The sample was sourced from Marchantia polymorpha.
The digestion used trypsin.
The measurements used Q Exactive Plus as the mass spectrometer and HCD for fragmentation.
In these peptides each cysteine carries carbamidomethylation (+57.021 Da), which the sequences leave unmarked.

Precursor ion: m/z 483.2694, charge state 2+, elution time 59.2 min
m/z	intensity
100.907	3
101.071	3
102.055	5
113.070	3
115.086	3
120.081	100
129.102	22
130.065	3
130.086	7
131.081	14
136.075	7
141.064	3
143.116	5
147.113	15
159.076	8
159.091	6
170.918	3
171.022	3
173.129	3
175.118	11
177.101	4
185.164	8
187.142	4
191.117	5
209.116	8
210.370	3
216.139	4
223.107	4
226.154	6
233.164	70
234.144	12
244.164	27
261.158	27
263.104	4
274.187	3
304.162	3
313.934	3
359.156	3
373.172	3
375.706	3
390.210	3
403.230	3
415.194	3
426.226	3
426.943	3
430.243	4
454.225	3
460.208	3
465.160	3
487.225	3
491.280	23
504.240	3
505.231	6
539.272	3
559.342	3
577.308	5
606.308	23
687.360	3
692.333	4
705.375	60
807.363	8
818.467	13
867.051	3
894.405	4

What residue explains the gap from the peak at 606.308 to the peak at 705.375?
Taking the difference yields 99.067, in agreement with valine (V), residue mass 99.068.

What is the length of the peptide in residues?
9 amino acid residues.

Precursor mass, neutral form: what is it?
M = (m/z − 1.00728) × 2 = 964.524 Da.

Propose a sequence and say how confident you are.
FLVDSGLSK
Probability correct: 99%

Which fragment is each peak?
- immonium F, 120.081
- y1-H2O, 129.102
- y1-NH3, 130.086
- y1, 147.113
- a2, 233.164
- y2, 234.144
- b2, 261.158
- internal-VDSG, 359.156
- internal-DSGL, 373.172
- y5, 491.280
- y6, 606.308
- y7-H2O, 687.360
- y7, 705.375
- y8, 818.467

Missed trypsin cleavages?
Missed sites: 0.

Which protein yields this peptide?
LysM domain-containing protein (AXG93_857s1370, A0A176WD33), residues 546 to 554; the same sequence is also encoded elsewhere (other genes: 1).

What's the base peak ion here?
The m/z 120.081 peak is immonium F, meaning the immonium ion of phenylalanine.

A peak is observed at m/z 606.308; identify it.
m/z 606.308 corresponds to y6, i.e. the last 6 residues (DSGLSK), charge 1+.